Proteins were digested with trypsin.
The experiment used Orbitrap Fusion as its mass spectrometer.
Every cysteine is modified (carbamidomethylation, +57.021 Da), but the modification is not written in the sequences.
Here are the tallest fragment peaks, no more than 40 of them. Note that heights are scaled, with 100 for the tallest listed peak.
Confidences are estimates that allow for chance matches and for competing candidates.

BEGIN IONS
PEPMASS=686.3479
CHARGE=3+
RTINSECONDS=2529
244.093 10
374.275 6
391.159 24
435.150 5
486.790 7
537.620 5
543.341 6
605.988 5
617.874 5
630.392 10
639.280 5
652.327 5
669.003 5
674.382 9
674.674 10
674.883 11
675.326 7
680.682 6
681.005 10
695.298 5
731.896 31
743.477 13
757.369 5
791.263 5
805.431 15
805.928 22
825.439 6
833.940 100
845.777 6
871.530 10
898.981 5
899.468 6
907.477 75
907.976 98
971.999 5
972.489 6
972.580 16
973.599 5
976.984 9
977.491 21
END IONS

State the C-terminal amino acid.
K (lysine).

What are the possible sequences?
NEFGFDDFLTQIQQVKK
Confidence: 99%

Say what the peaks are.
y3+ +VKK 374.275, y5+ +QQ 630.392, y6+ +I 743.477, y7+ +Q 871.530, y8+ +T 972.580, y8++ 486.790, y9++ +L 543.341, y11++ +DF 674.382, y12++ +D 731.896, y13++ +F 805.431, y14++ +G 833.940, y15++ +F 907.477, y16++ +E 971.999, b2+ +NE 244.093, b3+ +F 391.159, y14-NH3++ 825.439, precursor-NH3+++ 680.682, internal-GFDD 435.150, y11++ isotope 674.883, y13++ isotope 805.928, y15++ isotope 907.976